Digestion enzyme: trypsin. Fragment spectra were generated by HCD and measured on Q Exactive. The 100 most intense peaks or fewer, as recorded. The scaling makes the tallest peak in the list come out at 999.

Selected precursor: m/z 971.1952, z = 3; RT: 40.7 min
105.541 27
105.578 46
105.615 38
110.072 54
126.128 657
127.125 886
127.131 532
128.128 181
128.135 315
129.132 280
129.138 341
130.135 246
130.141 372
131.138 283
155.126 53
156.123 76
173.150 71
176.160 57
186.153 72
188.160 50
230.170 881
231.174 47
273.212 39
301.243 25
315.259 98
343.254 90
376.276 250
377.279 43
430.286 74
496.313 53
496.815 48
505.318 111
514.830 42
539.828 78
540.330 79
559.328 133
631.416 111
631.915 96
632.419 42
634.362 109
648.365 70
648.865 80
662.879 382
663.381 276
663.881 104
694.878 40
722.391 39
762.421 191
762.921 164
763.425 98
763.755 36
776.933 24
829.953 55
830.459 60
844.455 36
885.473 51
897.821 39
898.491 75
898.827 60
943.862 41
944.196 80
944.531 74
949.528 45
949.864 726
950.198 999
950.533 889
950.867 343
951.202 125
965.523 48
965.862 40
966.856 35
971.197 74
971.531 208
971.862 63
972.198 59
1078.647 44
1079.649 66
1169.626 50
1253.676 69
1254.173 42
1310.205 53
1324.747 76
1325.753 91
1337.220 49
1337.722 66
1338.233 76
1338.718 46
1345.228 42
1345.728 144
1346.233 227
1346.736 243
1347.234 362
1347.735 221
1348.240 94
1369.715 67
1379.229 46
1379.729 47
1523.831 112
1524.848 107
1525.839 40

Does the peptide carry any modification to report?
Yes (a TMT 6/10/11-plex tag on the N-terminus, a TMT 6/10/11-plex tag on K5, oxidation on M11, a TMT 6/10/11-plex tag on K13 and a TMT 6/10/11-plex tag on K16).

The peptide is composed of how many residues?
Peptide length = 16 residues.

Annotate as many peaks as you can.
376.276 y1, 505.318 y2, 634.362 y3, 496.313 y4^2, 1078.647 y5, 539.828 y5^2, 694.878 y7^2, 343.254 b1, 430.286 b2, 559.328 b3, 722.391 b4, 1079.649 b5, 540.330 b5^2, 648.365 b7^2, 1523.831 b9, 762.421 b9^2, 1324.747 y7-CH4SO, 662.879 y7-CH4SO^2, 315.259 a1, 949.864 precursor-CH4SO^3, 965.523 precursor-NH3^3, 971.197 precursor^3, 230.170 cleaved tag, 126.128 reporter, 127.125 reporter, 127.131 reporter, 128.128 reporter, 128.135 reporter, 129.132 reporter, 129.138 reporter, 130.135 reporter, 130.141 reporter, 131.138 reporter, 231.174 cleaved tag 13C, 377.279 y1 13C, 496.815 y4^2 13C, 648.865 b7^2 13C, 663.381 y7-CH4SO^2 13C, 663.881 y7-CH4SO^2 13C2, 762.921 b9^2 13C, 763.425 b9^2 13C2, 950.198 precursor-CH4SO^3 13C, 950.533 precursor-CH4SO^3 13C2, 950.867 precursor-CH4SO^3 13C3, 965.862 precursor-NH3^3 13C, 971.531 precursor^3 13C, 971.862 precursor^3 13C2, 972.198 precursor^3 13C3, 1325.753 y7-CH4SO 13C, 1524.848 b9 13C, 1525.839 b9 13C2

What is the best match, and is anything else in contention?
[+229.1629]-LSEYK[+229.1629]SELDYM[+15.9949]SK[+229.1629]EEK[+229.1629], 99%

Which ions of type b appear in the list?
b1, b2, b3, b4, b5, b7 and b9.

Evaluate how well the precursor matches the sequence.
theoretical_mz=971.1975; error=-2.4 ppm.

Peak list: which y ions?
y1, y2, y3, y4, y5 and y7.

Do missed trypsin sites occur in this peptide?
Count: 2. Location: after K5 and K13.